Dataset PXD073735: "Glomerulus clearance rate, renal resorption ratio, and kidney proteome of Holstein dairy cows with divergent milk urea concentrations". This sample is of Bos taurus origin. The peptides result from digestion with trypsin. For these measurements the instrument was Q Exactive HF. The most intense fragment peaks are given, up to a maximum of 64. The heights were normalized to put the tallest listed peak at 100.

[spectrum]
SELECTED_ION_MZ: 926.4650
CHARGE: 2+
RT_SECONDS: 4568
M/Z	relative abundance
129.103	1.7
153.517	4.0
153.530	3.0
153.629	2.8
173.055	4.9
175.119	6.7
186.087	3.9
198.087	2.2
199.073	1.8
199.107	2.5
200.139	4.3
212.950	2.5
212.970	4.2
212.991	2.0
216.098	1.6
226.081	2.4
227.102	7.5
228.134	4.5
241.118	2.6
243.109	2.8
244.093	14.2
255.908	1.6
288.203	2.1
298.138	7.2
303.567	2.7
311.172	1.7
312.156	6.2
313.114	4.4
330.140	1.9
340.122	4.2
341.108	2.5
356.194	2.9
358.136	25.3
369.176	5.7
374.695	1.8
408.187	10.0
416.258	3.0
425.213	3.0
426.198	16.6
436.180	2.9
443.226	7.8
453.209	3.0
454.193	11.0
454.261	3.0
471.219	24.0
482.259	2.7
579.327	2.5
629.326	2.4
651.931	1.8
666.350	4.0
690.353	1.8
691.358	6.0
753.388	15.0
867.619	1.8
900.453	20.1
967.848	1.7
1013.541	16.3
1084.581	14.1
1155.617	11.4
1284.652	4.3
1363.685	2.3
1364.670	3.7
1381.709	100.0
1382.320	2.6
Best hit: DGANLPEAALFSSYQLR (confidence 0.99)
PTMs: none; Calculated monoisotopic mass: 1850.9163 Da; Error: -0.4 ppm; Cleavages seen: 15 of 16; Organism: Bos taurus
Assignments: 173.055 = b2 | 175.119 = y1 | 186.087 = int AN | 199.107 = int PE-CO | 200.139 = int NL-CO | 216.098 = a3 | 226.081 = b3-H2O | 227.102 = int PE | 228.134 = int NL | 243.109 = int GAN | 244.093 = b3 | 288.203 = y2 | 298.138 = int PEA | 330.140 = a4 | 340.122 = b4-H2O | 341.108 = b4-NH3 | 356.194 = int GANL | 358.136 = b4 | 369.176 = int PEAA | 416.258 = y3 | 443.226 = a5 | 453.209 = b5-H2O | 454.193 = b5-NH3 | 471.219 = b5 | 482.259 = int PEAAL | 579.327 = y4 | 629.326 = int PEAALF | 666.350 = y5 | 691.358 = y12 2+ | 753.388 = y6 | 900.453 = y7 | 1013.541 = y8 | 1084.581 = y9 | 1155.617 = y10 | 1284.652 = y11 | 1364.670 = y12-NH3 | 1381.709 = y12